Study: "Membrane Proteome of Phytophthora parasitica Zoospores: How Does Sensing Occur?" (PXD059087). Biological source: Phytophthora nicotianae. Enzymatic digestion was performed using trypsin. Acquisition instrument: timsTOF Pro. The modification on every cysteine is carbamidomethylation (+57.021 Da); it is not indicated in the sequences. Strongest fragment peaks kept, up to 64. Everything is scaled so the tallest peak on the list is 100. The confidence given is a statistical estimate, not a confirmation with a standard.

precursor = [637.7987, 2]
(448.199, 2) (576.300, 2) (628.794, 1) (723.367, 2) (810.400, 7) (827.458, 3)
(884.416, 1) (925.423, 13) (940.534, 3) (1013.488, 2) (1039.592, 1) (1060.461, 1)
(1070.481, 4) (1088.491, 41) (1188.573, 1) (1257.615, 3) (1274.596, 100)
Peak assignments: 576.300 -> y5, 628.794 -> precursor-H2O^2, 723.367 -> y6, 810.400 -> y7, 884.416 -> b8, 925.423 -> y8, 1070.481 -> y9-H2O, 1088.491 -> y9, 1274.596 -> precursor
Assignment: SVYDSFKGEDK
Match probability: 0.99
Mods: none
Elemental formula: C56H83N13O21
Calculated mass: 1273.5826 Da
Precursor error: +0.2 ppm
Bonds covered: 6 of 10